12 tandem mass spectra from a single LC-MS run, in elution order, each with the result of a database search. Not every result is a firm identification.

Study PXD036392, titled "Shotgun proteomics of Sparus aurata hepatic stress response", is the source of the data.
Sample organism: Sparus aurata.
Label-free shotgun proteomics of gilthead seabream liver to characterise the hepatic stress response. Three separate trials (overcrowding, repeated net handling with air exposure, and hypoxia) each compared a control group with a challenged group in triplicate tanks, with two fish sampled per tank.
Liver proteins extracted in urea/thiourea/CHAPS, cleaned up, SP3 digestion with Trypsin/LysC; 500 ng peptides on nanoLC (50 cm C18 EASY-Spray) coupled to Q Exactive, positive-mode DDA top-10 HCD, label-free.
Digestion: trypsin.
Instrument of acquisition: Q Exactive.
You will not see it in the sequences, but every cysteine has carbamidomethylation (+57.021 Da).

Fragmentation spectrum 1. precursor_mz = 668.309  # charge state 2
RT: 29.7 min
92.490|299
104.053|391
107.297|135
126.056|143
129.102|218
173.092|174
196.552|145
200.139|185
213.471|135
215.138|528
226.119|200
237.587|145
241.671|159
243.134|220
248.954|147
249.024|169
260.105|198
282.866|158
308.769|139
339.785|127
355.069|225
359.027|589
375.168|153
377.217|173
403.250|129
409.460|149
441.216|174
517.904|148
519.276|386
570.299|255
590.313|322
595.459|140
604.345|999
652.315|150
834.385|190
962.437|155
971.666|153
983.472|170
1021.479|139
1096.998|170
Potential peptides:
* ELMQEDAPTSSK, 90%
Formula: C54H90N14O23S | Theoretical neutral mass: 1334.6024 Da | Intensity explained: 27% | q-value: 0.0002 | From protein: Diaphanous related formin 1 (DIAPH1, A0A671U8B6) | Order taken from the database: E1-L2, E5-D6, P8-K12
Peaks accounted for:
104.053,imm M
129.102,y1-H2O
215.138,a2
243.134,b2
519.276,y5
590.313,y6
834.385,y8
962.437,y9

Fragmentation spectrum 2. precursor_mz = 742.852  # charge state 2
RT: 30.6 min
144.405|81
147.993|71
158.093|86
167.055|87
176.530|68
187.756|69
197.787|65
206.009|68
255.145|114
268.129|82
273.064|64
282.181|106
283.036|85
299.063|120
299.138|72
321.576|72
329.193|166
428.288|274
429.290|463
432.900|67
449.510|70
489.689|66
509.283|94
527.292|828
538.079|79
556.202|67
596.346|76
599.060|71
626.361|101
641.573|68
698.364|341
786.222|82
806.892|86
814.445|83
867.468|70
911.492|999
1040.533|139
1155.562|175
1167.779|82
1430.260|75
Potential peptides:
* GSNADEPSTVPTPGR, 99%
Formula: C60H97N19O25 | Theoretical neutral mass: 1483.6903 Da | Intensity explained: 46% | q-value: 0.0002 | From protein: HBS1-like protein (HBS1L, A0A671W8W9) | Order taken from the database: G1-A4, S8-T9, P11-T12, P13-R15
Peaks accounted for:
158.093,y1-NH3
329.193,y3
509.283,y5-H2O
527.292,y5
556.202,b6-H2O
626.361,y6
814.445,y8
911.492,y9
1040.533,y10
1155.562,y11

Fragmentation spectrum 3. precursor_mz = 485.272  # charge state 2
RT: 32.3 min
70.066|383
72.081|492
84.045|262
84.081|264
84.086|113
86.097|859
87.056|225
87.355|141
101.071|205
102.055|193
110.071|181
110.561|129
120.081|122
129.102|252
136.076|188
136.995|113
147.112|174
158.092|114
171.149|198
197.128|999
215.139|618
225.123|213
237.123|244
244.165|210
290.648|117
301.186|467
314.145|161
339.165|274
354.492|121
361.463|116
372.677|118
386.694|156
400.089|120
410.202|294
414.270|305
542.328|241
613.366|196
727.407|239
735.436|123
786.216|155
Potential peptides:
* ELNAQLGPK, 99%
Formula: C42H72N12O14 | Theoretical neutral mass: 968.5291 Da | Intensity explained: 60% | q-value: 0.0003 | From protein: N-acyl-aromatic-L-amino acid amidohydrolase (LOC115583304, A0A671TVW0) | Order taken from the database: E1-L2
Peaks accounted for:
70.066,imm P
84.045,imm E-H2O
84.081,imm K-NH3
86.097,imm L/I
87.056,imm N
101.071,imm Q
102.055,a1
129.102,y1-H2O
147.112,y1
215.139,a2
225.123,b2-H2O
244.165,y2
301.186,y3
314.145,int(NAQ)
339.165,b3-H2O
410.202,b4-H2O
414.270,y4
542.328,y5
613.366,y6
727.407,y7

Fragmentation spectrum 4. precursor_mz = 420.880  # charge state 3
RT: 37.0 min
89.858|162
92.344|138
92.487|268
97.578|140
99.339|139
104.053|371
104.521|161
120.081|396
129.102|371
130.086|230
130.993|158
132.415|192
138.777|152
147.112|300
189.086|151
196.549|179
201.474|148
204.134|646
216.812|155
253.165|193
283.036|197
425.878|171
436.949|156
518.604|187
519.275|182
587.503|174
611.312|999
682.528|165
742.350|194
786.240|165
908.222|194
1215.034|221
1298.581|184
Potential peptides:
* LRPEDMVSEGK, 90%
Formula: C52H89N15O19S | Theoretical neutral mass: 1259.6180 Da | Intensity explained: 44% | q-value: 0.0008 | From protein: Calpastatin (cast, A0A671UB59) | Order taken from the database: L1-D5, V7-E9
Peaks accounted for:
104.053,imm M
129.102,y1-H2O
130.086,y1-NH3
147.112,y1
204.134,y2
253.165,b2-NH3
519.275,y5
611.312,b5
742.350,b6

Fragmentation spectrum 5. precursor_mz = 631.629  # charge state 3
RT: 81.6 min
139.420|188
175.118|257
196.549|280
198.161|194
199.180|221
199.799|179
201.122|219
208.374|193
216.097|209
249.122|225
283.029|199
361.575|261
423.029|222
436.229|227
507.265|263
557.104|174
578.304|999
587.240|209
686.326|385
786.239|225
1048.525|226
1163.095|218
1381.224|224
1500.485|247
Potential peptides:
* SGADEQNTLADNVAAFNR, 90%
Formula: C77H121N25O31 | Theoretical neutral mass: 1891.8660 Da | Intensity explained: 31% | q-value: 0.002 | From protein: (S)-2-hydroxy-acid oxidase (hao1, A0A671VAE1) | Order taken from the database: S1-A3, D4-V13, F16-N17
Peaks accounted for:
175.118,y1
216.097,b3
436.229,y3
507.265,y4
578.304,y5

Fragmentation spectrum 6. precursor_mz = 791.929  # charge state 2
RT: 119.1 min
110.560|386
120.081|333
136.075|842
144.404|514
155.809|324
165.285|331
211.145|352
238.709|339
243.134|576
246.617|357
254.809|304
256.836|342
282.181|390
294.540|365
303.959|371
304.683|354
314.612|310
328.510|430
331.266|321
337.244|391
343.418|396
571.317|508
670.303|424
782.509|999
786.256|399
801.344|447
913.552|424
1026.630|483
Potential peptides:
* TPDDQLMPIAIQLK, 60%
Peaks accounted for:
282.181,int(PIA)
670.303,b6
782.509,y7
801.344,b7
913.552,y8
1026.630,y9

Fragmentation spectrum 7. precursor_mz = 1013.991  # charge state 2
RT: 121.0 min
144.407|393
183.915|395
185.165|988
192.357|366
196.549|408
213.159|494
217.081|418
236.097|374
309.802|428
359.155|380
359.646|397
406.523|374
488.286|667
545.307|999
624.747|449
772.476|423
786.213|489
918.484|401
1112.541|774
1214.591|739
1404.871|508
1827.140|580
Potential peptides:
* IVVGSDDQTGSFFEGPPFK, 60%
Peaks accounted for:
185.165,a2
213.159,b2
359.155,int(VGSD)
488.286,y4
545.307,y5
1112.541,y10

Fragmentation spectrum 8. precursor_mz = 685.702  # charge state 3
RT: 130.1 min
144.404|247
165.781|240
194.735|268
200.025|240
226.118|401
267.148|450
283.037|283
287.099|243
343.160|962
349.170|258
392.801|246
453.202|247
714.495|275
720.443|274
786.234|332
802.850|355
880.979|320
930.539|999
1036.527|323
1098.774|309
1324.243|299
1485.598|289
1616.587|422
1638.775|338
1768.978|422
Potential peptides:
* FFQLLDRVPQISVYSDK, 60%
Peaks accounted for:
267.148,a2
349.170,y3
880.979,y15++
1036.527,y9

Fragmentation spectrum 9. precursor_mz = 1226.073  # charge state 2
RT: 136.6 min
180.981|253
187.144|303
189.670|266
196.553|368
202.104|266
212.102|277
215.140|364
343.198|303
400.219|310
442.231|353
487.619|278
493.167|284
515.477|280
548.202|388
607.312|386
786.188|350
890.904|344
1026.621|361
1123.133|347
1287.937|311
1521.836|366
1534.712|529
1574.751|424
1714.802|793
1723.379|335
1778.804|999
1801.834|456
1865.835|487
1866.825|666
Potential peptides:
* TLQGSVSPM[Oxidation]TDSFYNTVMEVTK, 90%
Formula: C105H167N25O38S2 | Theoretical neutral mass: 2450.1345 Da | Intensity explained: 52% | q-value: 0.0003 | Order taken from the database: T1-L2, S5-V6, P8-M9, T10-V17, M18-K22
Peaks accounted for:
187.144,a2
215.140,b2
343.198,b3
400.219,b4
548.202,int(PM[Oxidation]TDS)
607.312,y5
1534.712,y13
1714.802,y15-CH4SO
1778.804,y15
1801.834,y16-CH4SO
1865.835,y16
1866.825,y16 M+1

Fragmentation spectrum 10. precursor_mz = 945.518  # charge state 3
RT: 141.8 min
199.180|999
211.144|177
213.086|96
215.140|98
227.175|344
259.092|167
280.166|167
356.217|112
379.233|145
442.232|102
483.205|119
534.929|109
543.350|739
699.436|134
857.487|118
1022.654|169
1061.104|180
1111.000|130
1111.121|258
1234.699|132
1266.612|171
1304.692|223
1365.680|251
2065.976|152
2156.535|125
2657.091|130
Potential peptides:
* LIEEETGGEEVLEDRLPLLGVPLSVK, 60%
Peaks accounted for:
199.180,a2
211.144,int(LP)
215.140,y4-NH3++
227.175,b2
259.092,int(EE)
356.217,b3
543.350,y5
699.436,y7
1022.654,y10
1111.121,y21++
1304.692,y24++

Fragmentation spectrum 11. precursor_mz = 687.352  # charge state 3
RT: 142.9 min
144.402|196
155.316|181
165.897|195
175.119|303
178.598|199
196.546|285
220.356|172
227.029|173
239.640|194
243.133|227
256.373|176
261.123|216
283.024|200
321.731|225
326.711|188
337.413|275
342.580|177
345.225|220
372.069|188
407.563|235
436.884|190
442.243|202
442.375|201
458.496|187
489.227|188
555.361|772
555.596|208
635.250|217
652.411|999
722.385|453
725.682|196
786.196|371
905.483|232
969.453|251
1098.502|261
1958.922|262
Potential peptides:
* FANAEHWLEYFPPLAVR, 90%
Formula: C100H138N24O24 | Theoretical neutral mass: 2059.0316 Da | Intensity explained: 32% | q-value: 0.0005 | From protein: Leucine--tRNA ligase, cytoplasmic (LARS1, A0A671UWT6) | Order taken from the database: F1-L8, Y10-F11, P13-L14, A15-V16
Peaks accounted for:
175.119,y1
326.711,y6++
345.225,y3
555.361,y5
652.411,y6
969.453,b8
1098.502,b9

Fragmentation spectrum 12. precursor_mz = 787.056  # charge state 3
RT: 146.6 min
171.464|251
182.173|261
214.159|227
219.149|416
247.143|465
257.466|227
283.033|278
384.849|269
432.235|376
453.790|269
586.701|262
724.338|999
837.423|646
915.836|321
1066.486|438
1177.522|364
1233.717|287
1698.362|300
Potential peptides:
* VFLALANSMAFQNDIYEWAR, 90%
Formula: C109H159N27O30S | Theoretical neutral mass: 2358.1467 Da | Intensity explained: 56% | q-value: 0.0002 | Order taken from the database: V1-F2, L3-Q12, N13-D14, Y16-E17, W18-R20
Peaks accounted for:
219.149,a2
247.143,b2
432.235,y3
724.338,y5
837.423,y6
1066.486,y8
1177.522,y9-NH3